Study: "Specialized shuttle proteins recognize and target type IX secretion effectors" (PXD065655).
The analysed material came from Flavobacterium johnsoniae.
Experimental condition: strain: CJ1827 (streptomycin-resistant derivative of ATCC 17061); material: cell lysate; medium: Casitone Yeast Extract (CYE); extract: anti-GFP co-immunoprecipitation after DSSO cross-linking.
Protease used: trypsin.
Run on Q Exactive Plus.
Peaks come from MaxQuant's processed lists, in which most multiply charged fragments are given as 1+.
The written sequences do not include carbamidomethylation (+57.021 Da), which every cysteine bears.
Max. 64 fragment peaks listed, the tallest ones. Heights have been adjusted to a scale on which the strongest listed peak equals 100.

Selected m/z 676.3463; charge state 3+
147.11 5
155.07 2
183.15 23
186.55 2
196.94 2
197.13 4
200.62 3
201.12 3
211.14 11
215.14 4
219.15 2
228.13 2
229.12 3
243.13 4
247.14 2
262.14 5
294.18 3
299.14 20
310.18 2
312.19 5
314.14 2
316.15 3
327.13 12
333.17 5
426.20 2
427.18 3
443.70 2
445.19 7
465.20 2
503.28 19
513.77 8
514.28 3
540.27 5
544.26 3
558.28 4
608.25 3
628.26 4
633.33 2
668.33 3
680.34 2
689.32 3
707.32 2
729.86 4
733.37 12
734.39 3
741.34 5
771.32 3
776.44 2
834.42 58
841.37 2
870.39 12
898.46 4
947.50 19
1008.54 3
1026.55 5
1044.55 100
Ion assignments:
y1+: 147.11
y2+: 262.14
y3+: 333.17
y5+: 503.28
y7+: 733.37
y8+: 834.42
y9+: 947.50
y10+: 1044.55
b2+: 327.13
b3+: 426.20
b5+: 628.26
b6+: 741.34
b7+: 870.39
y3-NH3+: 316.15
y10-H2O+: 1026.55
y10-H2O++: 513.77
a2+: 299.14
int(IP-CO): 183.15
int(LT-H2O): 197.13
int(DL-CO): 201.12
int(IP): 211.14
int(LT): 215.14
int(DL): 229.12
int(LE): 243.13
int(PLT-H2O): 294.18
int(PLT): 312.19
int(SDLE): 445.19
int(YVSD): 465.20
Putative peptide: YYVSDLEIPLTTEGLADK
ID confidence: 0.99
Not ruled out: none
Modifications: none | Error: +1.2 ppm | Share of listed intensity explained: 83% | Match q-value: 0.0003 | From protein: Flagellin biosynthesis protein FlgD (BKM63_19675, A0A1J7CKK8) | Species: Flavobacterium johnsoniae | Observed mass: 2026.017 Da | Order not shown by the fragments: S4-D5, T12-E13, G14-L15